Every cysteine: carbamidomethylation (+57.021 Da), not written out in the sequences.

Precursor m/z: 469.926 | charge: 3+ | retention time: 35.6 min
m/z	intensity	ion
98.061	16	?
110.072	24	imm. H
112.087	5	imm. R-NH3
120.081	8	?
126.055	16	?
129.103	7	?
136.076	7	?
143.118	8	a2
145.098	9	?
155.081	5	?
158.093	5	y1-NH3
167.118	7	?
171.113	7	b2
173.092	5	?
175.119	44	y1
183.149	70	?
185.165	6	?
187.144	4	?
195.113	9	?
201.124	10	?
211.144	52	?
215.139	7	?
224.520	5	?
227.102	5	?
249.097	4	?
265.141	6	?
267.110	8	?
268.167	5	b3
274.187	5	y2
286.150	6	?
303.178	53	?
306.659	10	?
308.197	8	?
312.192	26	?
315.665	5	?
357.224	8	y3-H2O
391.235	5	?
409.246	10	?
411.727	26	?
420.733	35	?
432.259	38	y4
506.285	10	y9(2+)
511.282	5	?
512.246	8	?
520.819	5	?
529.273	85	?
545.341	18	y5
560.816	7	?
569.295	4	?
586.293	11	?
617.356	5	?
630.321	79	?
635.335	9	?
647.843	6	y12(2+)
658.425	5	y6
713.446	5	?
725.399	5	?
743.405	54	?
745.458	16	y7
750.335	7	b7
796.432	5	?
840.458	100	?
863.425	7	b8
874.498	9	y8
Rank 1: LGPEHESLIGTVR
How sure: confident, 99%
Mods: none
Calculated monoisotopic mass: 1406.7518 Da
Intensity explained: 21%
Bond coverage: 11 of 12
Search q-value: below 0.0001
Source protein: Response regulator transcription factor (OGH68_16910, A0ABY6IAX4)
Residues: 201-213
Protein's organism: Streptomyces peucetius

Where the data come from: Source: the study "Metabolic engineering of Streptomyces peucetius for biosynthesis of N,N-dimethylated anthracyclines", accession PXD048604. Sample organism: Streptomyces peucetius subsp. caesius. The protease here was trypsin. Fragment spectra were generated by HCD and measured on Q Exactive HF.